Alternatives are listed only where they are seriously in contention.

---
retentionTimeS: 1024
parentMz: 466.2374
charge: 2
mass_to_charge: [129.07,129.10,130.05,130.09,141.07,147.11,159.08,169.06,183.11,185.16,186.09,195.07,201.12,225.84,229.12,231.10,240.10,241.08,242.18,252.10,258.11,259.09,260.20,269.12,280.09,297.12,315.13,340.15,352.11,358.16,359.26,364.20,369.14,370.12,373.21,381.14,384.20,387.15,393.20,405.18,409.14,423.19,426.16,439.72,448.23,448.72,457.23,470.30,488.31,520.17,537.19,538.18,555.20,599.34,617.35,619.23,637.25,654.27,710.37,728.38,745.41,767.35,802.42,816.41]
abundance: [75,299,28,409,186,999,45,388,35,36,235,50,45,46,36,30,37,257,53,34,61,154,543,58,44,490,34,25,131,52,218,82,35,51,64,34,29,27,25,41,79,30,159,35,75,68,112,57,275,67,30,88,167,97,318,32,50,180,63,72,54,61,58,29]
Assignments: 147.11 [y1] | 260.20 [y2] | 359.26 [y3] | 488.31 [y4] | 617.35 [y5] | 745.41 [y6] | 373.21 [y6++] | 802.42 [y7] | 315.13 [b3] | 129.10 [y1-H2O] | 130.09 [y1-NH3] | 242.18 [y2-H2O] | 470.30 [y4-H2O] | 599.34 [y5-H2O] | 728.38 [y6-NH3] | 364.20 [y6-H2O++] | 393.20 [y7-NH3++] | 169.06 [b2-H2O] | 297.12 [b3-H2O] | 426.16 [b4-H2O] | 555.20 [b5-H2O] | 654.27 [b6-H2O] | 767.35 [b7-H2O] | 159.08 [a2] | 457.23 [prec-H2O++] | 186.09 [int(GQ)] | 201.12 [int(EV-CO)] | 229.12 [int(EV)] | 231.10 [int(EE-CO)] | 240.10 [int(QE-H2O)] | 241.08 [int(EE-H2O)] | 258.11 [int(QE)] | 259.09 [int(EE)] | 358.16 [int(EEV)] | 369.14 [int(QEE-H2O)] | 387.15 [int(QEE)]
Suggested sequence: EGQEEVLK, 99%
Formula: C39H66N10O16
Monoisotopic mass: 930.4658 Da
Cleavages seen: 7 of 7
Organism: Homo sapiens
Order not fixed by the main ion series: none

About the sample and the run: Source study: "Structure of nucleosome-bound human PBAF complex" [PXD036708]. organism=Homo sapiens. Sample conditions: strain: Expi293F; material: purified recombinant PBAF complex bound to acetylated nucleosome; treatment: DSS cross-linking with ADP-BeF3. Proteins were subjected to digestion with trypsin. Instrument and fragmentation method: Q Exactive, HCD.